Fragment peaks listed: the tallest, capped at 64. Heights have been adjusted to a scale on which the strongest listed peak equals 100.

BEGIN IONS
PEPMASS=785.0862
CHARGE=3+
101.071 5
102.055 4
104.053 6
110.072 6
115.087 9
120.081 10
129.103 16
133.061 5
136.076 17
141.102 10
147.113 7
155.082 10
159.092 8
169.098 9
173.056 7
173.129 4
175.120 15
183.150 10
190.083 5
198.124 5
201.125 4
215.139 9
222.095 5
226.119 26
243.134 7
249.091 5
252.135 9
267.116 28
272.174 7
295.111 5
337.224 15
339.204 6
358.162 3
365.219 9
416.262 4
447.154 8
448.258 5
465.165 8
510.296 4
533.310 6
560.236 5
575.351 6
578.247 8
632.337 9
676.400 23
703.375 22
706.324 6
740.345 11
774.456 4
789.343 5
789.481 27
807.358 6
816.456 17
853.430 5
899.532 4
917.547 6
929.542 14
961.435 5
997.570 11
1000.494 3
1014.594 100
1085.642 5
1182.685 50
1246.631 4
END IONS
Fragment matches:
m/z 175.120: y1 +R
m/z 575.351: y5
m/z 676.400: y6 +T
m/z 789.481: y7 +L
m/z 917.547: y8 +Q
m/z 1014.594: y9 +P
m/z 1085.642: y10 +A
m/z 1182.685: y11 +P
m/z 465.165: b4
m/z 578.247: b5 +I
m/z 807.358: b7 +QT
m/z 961.435: b9 +PG
m/z 899.532: y8-18
m/z 997.570: y9-17
m/z 447.154: b4-18
m/z 560.236: b5-18
m/z 789.343: b7-18
m/z 141.102: int(PA-28)
m/z 155.082: int(PG)
m/z 169.098: int(PA)
m/z 173.129: int(TV-28)
m/z 198.124: int(PQ-28)
m/z 201.125: int(TV)
m/z 215.139: int(LT)
m/z 226.119: int(PQ)
m/z 249.091: int(TM(ox))
m/z 252.135: int(PGP)
m/z 339.204: int(PQL)
m/z 365.219: int(PGPL)
m/z 533.310: int(PGPLPA)
m/z 101.071: imm. Q
m/z 104.053: imm. M
Best match: TDTM(ox)IQTPGPLPAPQLTSTVLR
How sure: 99%
Molecular formula: C102H173N27O34S
Precursor mass error: +0.4 ppm
Source protein: Cohesin subunit SA-1 (STAG1, Q8WVM7)
Position in protein: 1102-1123
Precursor neutral mass: 2352.237 Da

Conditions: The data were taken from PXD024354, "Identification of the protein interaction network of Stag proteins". Taxonomy: Homo sapiens. Experimental condition: strain: HCT116 RAD21-mAID-mClover OsTIR1; material: chromatin-bound protein immunoprecipitate. The proteins had been digested by trypsin. Instrument used: Q Exactive. Peaks come from MaxQuant's processed lists, in which most multiply charged fragments are given as 1+.